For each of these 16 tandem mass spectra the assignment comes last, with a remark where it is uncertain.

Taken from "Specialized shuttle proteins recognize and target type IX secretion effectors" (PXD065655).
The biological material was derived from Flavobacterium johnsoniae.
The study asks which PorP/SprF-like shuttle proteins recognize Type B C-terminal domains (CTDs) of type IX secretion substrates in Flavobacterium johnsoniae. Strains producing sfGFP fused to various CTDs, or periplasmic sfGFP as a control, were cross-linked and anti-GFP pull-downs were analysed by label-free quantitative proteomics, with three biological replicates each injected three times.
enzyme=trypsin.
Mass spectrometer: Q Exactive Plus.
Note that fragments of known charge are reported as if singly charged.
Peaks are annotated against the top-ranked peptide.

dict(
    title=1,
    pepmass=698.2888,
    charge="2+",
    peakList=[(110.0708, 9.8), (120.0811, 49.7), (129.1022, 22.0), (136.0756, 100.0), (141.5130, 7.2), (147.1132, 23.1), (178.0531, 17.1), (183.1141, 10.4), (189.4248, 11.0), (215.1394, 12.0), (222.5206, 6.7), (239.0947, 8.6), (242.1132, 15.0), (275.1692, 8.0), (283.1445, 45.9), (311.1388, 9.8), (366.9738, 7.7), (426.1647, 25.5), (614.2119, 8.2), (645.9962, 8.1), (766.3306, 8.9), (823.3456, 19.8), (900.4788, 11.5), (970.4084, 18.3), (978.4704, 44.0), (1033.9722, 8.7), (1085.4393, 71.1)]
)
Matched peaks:
120.0811	imm. F
129.1022	y1-H2O
136.0756	imm. Y
147.1132	y1
283.1445	a2
311.1388	b2
426.1647	b3
766.3306	y7
823.3456	y8
970.4084	y9
1085.4393	y10
Potential peptides:
1. YFDFGD(cam)SESGSK: 0.20
2. YFDFGDSE(cam)SGSK: 0.20
Positional isomers that this scan does not fully resolve.
Observed mass: 1394.563 Da

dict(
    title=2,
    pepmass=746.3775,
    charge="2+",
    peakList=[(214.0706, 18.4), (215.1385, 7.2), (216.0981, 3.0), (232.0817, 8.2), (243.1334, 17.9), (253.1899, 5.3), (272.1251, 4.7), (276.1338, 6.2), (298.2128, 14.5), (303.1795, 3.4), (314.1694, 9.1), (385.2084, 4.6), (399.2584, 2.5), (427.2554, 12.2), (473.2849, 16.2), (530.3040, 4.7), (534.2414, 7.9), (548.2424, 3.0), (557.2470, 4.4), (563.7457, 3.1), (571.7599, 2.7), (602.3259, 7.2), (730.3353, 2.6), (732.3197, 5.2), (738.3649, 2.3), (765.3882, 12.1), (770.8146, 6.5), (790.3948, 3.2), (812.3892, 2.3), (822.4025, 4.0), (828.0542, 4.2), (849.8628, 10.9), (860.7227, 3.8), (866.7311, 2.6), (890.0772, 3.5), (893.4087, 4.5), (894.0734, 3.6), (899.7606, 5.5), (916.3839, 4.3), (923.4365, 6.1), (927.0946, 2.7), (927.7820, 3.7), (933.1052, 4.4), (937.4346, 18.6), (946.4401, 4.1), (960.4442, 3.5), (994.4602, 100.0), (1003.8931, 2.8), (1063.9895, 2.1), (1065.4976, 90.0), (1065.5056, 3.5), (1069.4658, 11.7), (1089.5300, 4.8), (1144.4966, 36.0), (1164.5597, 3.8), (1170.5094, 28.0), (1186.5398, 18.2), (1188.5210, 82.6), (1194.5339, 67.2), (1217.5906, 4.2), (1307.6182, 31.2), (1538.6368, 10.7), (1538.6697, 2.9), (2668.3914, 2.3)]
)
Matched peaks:
215.1385	int LE-CO
243.1334	int LE
298.2128	b3
303.1795	y2
314.1694	int LEA
399.2584	a4
427.2554	b4
473.2849	y4
602.3259	y5
765.3882	y6
937.4346	y7
994.4602	y8
1065.4976	y9
1194.5339	y10
1307.6182	y11
Potential peptides:
1. ALLEAGD(cam)YEGLQR: 0.75
Observed mass: 1490.740 Da

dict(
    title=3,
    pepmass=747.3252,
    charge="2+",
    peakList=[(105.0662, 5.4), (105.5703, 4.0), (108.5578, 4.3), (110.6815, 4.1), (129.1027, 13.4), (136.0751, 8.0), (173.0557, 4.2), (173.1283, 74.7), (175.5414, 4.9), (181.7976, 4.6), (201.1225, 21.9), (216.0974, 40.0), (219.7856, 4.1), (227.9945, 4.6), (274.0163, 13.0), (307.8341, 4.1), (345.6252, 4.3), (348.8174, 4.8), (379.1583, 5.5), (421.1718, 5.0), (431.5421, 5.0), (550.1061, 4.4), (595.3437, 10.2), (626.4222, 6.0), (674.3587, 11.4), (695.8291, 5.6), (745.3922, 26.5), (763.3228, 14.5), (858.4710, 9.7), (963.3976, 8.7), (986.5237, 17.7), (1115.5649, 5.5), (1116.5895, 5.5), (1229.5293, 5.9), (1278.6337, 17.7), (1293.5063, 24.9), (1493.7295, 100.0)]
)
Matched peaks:
129.1027	y1-H2O
173.1283	a2
201.1225	b2
763.3228	y7
963.3976	y9
1229.5293	y13-CH4SO
1293.5063	y13
Potential peptides:
1. TVGDGTAEEGAM(ox)S(fo)PK: 0.35
Observed mass: 1492.636 Da

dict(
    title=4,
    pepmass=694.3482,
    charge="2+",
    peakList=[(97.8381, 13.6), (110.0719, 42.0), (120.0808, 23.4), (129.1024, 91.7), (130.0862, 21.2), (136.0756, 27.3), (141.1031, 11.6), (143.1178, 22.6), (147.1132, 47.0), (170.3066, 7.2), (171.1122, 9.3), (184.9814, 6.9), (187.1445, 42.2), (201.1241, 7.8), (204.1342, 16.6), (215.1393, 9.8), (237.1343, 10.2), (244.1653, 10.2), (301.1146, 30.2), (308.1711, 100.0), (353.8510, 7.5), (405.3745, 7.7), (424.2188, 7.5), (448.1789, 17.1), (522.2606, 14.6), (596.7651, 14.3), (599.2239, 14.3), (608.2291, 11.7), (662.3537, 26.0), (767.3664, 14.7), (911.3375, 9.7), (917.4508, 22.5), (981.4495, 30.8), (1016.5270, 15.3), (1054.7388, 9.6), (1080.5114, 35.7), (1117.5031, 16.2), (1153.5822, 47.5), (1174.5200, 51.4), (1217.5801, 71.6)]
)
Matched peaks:
110.0719	imm. H
129.1024	y1-H2O
130.0862	y1-NH3
143.1178	a2
147.1132	y1
171.1122	b2
237.1343	int HV
308.1711	b3
522.2606	b5
767.3664	y6
917.4508	y8-CH4SO
981.4495	y8
1016.5270	y9-CH4SO
1080.5114	y9
1153.5822	y10-CH4SO
1217.5801	y10
Potential peptides:
1. VAHVDVSE(cam)IM(ox)SK: 0.70
Observed mass: 1386.682 Da

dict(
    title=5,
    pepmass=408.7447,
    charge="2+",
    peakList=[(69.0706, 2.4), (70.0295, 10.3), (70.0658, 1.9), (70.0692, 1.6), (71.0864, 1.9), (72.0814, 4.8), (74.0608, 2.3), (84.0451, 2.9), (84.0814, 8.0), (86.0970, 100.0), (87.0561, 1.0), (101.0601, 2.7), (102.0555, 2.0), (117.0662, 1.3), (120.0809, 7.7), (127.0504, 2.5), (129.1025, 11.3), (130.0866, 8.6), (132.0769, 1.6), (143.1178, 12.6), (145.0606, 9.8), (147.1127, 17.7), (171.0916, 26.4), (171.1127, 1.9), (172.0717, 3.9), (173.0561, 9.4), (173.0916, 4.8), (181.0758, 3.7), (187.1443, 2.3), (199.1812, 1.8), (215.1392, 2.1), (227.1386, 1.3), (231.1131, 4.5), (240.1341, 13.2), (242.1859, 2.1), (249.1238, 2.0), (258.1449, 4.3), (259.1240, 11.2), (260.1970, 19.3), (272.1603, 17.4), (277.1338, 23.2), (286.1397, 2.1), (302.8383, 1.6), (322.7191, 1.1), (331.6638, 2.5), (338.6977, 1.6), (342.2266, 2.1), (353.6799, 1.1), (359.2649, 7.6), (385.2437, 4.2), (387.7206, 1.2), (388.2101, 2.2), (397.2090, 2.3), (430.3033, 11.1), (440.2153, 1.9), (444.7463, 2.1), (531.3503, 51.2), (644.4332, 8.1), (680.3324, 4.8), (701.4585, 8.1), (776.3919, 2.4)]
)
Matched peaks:
72.0814	imm. V
74.0608	imm. T
84.0814	imm. K-NH3
86.0970	imm. L/I
129.1025	y1-H2O
130.0866	y1-NH3
143.1178	int GI-CO
145.0606	a2
147.1127	y1
171.1127	int GI
173.0561	b2
173.0916	int TA
187.1443	int IT-CO
215.1392	int IT
242.1859	y2-H2O
258.1449	a3
260.1970	y2
272.1603	int GIT
286.1397	b3
322.7191	y6^2
342.2266	y7-H2O^2
359.2649	y3
385.2437	int ITAV
430.3033	y4
440.2153	b5-H2O
531.3503	y5
644.4332	y6
701.4585	y7
Potential peptides:
1. N(deam)GITAVLK: 0.99
Calculated monoisotopic mass: 815.4753 Da | Protein match: Large ribosomal subunit protein bL28 (rpmB, A5F9Z1) | Location: 62-69 | Observed mass: 815.475 Da

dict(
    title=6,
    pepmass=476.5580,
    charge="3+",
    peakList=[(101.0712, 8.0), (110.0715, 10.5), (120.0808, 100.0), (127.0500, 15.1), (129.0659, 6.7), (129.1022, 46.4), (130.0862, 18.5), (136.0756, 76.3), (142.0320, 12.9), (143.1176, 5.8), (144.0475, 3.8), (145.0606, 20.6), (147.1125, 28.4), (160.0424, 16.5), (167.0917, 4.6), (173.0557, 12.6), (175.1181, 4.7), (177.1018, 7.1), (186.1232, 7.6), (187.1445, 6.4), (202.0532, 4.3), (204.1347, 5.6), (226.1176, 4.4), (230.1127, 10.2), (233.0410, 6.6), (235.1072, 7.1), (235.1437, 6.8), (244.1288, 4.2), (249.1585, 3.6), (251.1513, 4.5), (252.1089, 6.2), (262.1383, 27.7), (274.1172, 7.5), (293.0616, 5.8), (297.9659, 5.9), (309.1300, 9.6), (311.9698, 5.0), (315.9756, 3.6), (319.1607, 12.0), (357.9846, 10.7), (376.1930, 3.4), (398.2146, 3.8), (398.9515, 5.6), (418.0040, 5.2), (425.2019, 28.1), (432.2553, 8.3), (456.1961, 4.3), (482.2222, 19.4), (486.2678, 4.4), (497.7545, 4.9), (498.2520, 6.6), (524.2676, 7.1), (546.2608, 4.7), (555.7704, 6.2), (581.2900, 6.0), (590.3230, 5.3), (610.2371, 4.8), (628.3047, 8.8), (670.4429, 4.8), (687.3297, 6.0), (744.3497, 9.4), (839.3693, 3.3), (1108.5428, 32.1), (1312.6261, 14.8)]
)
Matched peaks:
110.0715	imm. H
120.0808	imm. F
129.1022	y1-H2O
130.0862	y1-NH3
136.0756	imm. Y
145.0606	a2
147.1125	y1
173.0557	b2
244.1288	y2-H2O
262.1383	y2
309.1300	int NH(cam)
425.2019	y3
456.1961	int FNH(cam)
497.7545	y7^2
524.2676	y4
546.2608	y8-NH3^2
610.2371	b5-H2O
628.3047	y9^2
687.3297	y5
1108.5428	y8
1312.6261	y10
Potential peptides:
1. DGFNH(cam)IYVYDK: 0.65
Observed mass: 1426.652 Da

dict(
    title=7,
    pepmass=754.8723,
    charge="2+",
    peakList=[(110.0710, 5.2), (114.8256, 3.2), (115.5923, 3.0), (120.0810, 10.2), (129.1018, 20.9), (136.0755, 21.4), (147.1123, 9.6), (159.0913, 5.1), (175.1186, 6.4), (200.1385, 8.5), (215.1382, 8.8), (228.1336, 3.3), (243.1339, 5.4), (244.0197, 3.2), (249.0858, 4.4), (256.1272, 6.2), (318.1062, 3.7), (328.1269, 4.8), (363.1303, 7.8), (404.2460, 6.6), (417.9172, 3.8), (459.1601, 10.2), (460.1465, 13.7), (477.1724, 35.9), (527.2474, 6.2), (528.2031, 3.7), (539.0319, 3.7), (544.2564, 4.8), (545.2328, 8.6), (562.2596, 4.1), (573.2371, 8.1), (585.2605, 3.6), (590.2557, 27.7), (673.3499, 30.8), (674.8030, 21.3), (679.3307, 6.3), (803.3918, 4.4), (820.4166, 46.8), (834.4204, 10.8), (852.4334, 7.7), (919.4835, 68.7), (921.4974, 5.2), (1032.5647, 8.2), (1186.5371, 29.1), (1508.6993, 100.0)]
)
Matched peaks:
120.0810	imm. F
129.1018	y1-H2O
136.0755	imm. Y
147.1123	y1
200.1385	int NI-CO
228.1336	int NI
249.0858	b2
363.1303	b3
404.2460	y3
459.1601	b4-H2O
460.1465	b4-NH3
477.1724	b4
562.2596	a5
590.2557	b5
673.3499	y6
803.3918	y7-NH3
820.4166	y7
919.4835	y8
1032.5647	y9
Potential peptides:
1. (fo)-YGNNIVFGPDKEK: 0.75
Observed mass: 1507.730 Da

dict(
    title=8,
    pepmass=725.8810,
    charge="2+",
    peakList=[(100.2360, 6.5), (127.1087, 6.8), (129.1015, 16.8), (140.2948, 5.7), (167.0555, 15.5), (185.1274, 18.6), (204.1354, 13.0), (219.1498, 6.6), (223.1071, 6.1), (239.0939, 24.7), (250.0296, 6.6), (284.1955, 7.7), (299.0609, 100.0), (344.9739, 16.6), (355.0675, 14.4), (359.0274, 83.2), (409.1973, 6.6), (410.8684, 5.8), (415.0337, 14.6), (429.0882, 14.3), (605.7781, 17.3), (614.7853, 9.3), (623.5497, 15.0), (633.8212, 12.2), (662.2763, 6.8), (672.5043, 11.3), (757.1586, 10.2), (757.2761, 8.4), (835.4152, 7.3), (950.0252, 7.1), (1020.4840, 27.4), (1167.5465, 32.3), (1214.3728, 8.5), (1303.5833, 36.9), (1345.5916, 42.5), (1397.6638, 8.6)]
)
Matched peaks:
129.1015	y1-H2O
185.1274	b2
284.1955	b3
633.8212	y11^2
1020.4840	y9
1167.5465	y10
Potential peptides:
1. IAVFSE(cam)NADTAKK: 0.15
2. IAVFSENAD(cam)TAKK: 0.15
Positional isomers that this scan does not fully resolve.
Observed mass: 1449.747 Da

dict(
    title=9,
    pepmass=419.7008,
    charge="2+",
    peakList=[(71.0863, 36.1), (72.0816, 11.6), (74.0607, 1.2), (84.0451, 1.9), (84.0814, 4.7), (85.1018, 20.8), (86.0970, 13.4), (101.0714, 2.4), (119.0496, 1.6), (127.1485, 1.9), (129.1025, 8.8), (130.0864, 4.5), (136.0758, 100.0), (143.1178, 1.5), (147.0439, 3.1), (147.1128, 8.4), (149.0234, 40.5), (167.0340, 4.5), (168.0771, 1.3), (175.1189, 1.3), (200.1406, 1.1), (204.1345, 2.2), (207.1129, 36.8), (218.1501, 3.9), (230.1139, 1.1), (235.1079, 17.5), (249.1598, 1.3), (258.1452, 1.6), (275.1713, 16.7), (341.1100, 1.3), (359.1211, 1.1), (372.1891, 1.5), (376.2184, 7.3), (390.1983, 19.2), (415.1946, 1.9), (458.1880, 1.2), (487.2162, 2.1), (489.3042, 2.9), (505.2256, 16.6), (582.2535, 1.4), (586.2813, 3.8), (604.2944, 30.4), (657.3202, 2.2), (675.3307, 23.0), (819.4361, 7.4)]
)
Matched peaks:
72.0816	imm. V
84.0814	imm. K-NH3
129.1025	y1-H2O
130.0864	y1-NH3
136.0758	imm. Y
147.1128	y1
200.1406	y2-H2O
207.1129	a2
218.1501	y2
235.1079	b2
258.1452	y3-NH3
275.1713	y3
359.1211	int DN(deam)GA
372.1891	y4-H2O
390.1983	y4
487.2162	y5-H2O
505.2256	y5
586.2813	y6-H2O
604.2944	y6
657.3202	y7-H2O
675.3307	y7
Potential peptides:
1. YAVDN(deam)GAK: 0.99
Calculated monoisotopic mass: 837.3868 Da | Observed mass: 837.387 Da

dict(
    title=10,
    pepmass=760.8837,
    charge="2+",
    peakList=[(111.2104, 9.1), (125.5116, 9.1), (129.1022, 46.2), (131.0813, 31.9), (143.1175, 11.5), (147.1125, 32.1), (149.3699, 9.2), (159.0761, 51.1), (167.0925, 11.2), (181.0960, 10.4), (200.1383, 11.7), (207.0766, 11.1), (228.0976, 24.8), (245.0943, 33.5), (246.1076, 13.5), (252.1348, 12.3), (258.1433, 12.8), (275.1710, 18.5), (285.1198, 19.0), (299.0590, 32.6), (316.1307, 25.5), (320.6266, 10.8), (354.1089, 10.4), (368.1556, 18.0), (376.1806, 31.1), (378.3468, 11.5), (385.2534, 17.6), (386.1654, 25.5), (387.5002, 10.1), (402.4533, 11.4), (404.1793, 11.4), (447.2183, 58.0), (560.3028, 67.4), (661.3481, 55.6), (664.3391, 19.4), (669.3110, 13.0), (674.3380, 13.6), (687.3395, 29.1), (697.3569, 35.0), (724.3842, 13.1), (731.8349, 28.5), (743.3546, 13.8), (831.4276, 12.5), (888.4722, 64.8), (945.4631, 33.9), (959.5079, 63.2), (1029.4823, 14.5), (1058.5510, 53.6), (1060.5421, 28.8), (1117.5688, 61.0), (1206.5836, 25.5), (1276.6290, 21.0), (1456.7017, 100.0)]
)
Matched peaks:
129.1022	y1-H2O
131.0813	a2
147.1125	y1
159.0761	b2
228.0976	b3-H2O
246.1076	b3
285.1198	b4-H2O
376.1806	y3
386.1654	b5-H2O
404.1793	b5
447.2183	y4
560.3028	y5
661.3481	y6
888.4722	y8
959.5079	y9
1117.5688	y11
Potential peptides:
1. SASGTGTANLTIANS(fo)K: 0.90
Calculated monoisotopic mass: 1519.7478 Da | Protein match: YceI-like domain-containing protein (SAMN05444388_101123, A0A1M5FVS6) | Location: 51-66 | Observed mass: 1519.753 Da

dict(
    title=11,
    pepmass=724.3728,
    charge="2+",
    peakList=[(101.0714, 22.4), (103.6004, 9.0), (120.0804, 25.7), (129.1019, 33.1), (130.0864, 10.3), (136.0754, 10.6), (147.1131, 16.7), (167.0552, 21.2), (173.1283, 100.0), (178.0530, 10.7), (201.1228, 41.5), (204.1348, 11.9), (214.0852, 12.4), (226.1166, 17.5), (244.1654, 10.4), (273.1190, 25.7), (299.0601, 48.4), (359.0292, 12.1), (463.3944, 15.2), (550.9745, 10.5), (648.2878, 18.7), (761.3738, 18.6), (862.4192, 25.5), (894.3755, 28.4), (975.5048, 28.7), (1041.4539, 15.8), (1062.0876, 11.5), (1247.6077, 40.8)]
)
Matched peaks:
101.0714	imm. Q
129.1019	y1-H2O
130.0864	y1-NH3
147.1131	y1
173.1283	a2
201.1228	b2
273.1190	int SGQ
648.2878	y5
761.3738	y6
862.4192	y7
975.5048	y8
1247.6077	y11
Potential peptides:
1. TVSGQLTIND(cam)SQK: 0.70
Observed mass: 1446.731 Da

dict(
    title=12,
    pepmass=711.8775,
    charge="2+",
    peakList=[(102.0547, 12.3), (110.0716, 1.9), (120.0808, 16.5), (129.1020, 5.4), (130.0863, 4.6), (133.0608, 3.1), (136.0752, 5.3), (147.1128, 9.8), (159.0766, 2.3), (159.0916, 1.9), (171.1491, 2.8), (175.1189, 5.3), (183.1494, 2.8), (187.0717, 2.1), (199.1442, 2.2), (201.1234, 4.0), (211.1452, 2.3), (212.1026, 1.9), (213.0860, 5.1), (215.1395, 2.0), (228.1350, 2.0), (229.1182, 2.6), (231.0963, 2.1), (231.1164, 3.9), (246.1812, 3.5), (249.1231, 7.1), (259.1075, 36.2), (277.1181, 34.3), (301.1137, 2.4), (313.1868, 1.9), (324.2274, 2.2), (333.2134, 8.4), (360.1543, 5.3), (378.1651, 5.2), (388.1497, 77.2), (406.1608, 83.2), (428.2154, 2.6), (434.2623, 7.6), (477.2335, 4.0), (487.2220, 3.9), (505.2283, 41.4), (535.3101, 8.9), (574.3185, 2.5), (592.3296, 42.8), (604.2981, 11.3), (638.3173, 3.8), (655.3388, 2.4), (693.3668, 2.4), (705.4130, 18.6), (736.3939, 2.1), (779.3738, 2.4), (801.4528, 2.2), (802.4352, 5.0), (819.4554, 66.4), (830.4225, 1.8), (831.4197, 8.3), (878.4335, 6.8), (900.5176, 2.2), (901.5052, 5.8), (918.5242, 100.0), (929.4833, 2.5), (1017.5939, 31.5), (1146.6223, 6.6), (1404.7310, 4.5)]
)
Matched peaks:
102.0547	imm. E
120.0808	imm. F
129.1020	y1-H2O
130.0863	y1-NH3
147.1128	y1
159.0766	int GT
171.1491	int VV-CO
199.1442	int VV
201.1234	int EV-CO
213.0860	int TE-H2O
228.1350	int NL
229.1182	int EV
231.0963	int TE
246.1812	y2
249.1231	a2
259.1075	b2-H2O
277.1181	b2
313.1868	int VVN
333.2134	y3
378.1651	a3
388.1497	b3-H2O
406.1608	b3
434.2623	y4
477.2335	a4
487.2220	b4-H2O
505.2283	b4
535.3101	y5
574.3185	y6-H2O
592.3296	y6
604.2981	b5
705.4130	y7
801.4528	y8-H2O
802.4352	y8-NH3
819.4554	y8
831.4197	b7
900.5176	y9-H2O
901.5052	y9-NH3
918.5242	y9
1017.5939	y10
Potential peptides:
1. (fo)-FTEVVNLGTTSVK: 0.80
2. FT(fo)EVVNLGTTSVK: 0.10
Positional isomers that this scan does not fully resolve.
Observed mass: 1421.740 Da

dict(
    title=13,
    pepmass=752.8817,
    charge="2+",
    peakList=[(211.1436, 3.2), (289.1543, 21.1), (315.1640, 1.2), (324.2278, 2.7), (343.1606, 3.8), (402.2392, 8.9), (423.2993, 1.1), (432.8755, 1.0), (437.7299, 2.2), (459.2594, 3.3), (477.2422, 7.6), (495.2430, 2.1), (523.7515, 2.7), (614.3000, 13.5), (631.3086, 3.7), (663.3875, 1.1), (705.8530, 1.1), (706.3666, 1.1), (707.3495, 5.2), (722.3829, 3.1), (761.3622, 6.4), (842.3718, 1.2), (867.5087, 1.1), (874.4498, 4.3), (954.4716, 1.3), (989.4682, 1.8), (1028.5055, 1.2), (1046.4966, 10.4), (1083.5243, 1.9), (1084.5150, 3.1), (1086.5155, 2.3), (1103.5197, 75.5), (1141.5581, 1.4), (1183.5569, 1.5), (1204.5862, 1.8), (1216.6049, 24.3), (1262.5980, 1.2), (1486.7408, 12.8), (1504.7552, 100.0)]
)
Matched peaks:
289.1543	b2
343.1606	int IGGD
402.2392	b3
437.7299	y7^2
459.2594	b4
477.2422	y4
495.2430	y8^2
523.7515	y9^2
614.3000	y5
631.3086	b6
761.3622	y6
874.4498	y7
989.4682	y8
1028.5055	b9
1046.4966	y9
1103.5197	y10
1216.6049	b11
1504.7552	precursor
Potential peptides:
1. (fo)-FLIGGDLFHSTNR: 0.80
Observed mass: 1503.749 Da

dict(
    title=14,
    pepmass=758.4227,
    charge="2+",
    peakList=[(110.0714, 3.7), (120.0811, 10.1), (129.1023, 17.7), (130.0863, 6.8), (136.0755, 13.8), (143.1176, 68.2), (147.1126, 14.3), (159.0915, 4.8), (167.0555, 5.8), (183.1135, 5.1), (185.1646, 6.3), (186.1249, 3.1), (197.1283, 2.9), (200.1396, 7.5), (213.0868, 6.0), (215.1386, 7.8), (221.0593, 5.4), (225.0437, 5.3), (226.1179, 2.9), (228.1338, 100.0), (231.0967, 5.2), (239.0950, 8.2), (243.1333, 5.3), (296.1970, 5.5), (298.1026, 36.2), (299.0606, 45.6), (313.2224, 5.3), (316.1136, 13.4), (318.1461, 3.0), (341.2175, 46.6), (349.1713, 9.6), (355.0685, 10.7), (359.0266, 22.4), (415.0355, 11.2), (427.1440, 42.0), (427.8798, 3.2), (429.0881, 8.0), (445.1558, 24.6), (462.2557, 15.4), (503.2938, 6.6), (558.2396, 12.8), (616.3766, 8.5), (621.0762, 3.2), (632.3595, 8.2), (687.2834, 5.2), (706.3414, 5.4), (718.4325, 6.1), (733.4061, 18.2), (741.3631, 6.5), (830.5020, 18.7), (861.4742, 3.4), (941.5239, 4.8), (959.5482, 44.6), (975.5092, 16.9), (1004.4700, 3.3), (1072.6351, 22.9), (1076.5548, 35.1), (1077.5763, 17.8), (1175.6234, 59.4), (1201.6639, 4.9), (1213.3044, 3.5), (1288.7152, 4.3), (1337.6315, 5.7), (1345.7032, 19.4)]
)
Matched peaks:
129.1023	y1-H2O
130.0863	y1-NH3
143.1176	a1
147.1126	y1
200.1396	a2
228.1338	b2
313.2224	a3
341.2175	b3
349.1713	y3
462.2557	y4
632.3595	y6
733.4061	y7
861.4742	y8
975.5092	y9
1076.5548	y10
1175.6234	y11
1288.7152	y12
Potential peptides:
1. (cam)-IGIVTNQTGILSDK: 0.70
Observed mass: 1514.831 Da

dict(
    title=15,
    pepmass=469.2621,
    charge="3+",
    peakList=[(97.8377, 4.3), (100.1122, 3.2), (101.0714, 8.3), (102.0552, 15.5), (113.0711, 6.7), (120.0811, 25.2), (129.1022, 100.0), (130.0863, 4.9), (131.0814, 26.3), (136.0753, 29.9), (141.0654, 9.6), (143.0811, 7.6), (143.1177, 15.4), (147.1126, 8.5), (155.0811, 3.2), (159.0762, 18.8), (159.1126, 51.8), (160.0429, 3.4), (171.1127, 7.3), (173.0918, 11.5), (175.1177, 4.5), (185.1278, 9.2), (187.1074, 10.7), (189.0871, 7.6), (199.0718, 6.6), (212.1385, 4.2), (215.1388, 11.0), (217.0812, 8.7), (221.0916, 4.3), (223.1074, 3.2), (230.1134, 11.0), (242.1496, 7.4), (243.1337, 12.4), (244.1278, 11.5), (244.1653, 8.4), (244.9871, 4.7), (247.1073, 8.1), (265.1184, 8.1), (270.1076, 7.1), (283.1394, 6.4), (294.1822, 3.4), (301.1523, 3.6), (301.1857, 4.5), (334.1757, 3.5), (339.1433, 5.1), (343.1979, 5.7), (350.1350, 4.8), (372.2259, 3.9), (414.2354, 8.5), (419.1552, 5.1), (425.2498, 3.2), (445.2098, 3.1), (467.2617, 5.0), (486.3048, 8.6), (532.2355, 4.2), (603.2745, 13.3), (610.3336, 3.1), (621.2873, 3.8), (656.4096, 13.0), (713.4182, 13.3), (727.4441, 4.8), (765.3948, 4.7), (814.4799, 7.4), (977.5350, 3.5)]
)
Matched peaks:
102.0552	imm. E
129.1022	y1-H2O
130.0863	y1-NH3
136.0753	imm. Y
147.1126	y1
159.1126	a2
187.1074	b2
242.1496	int AGL
244.1653	y2
486.3048	y4
610.3336	y11^2
656.4096	y6
727.4441	y7
814.4799	y8
977.5350	y9
Potential peptides:
1. SVLEYSAGLGK(cam)PK: 0.70
Observed mass: 1404.764 Da

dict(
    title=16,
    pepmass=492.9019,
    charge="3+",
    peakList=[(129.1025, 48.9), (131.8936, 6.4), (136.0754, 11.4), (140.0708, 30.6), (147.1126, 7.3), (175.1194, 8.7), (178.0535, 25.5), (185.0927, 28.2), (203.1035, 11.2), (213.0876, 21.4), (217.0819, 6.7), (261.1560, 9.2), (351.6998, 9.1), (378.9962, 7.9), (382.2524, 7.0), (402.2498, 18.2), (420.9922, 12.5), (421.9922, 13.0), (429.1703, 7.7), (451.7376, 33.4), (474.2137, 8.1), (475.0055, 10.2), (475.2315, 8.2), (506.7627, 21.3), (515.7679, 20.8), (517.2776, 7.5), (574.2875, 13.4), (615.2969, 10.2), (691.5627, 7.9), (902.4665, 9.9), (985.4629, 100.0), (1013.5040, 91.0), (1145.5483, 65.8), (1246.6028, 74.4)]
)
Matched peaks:
175.1194	y1
203.1035	a2
213.0876	b2-H2O
217.0819	int TD
351.6998	y5^2
402.2498	y3
451.7376	y7^2
506.7627	y8-H2O^2
515.7679	y8^2
574.2875	y4
615.2969	y10-NH3^2
902.4665	y7
1013.5040	y8-NH3
1145.5483	y9
1246.6028	y10
Potential peptides:
1. ETTDQAEKD(cam)NIR: 0.65
2. ETTDQAEK(cam)DNIR: 0.05
Positional isomers that this scan does not fully resolve.
Observed mass: 1475.684 Da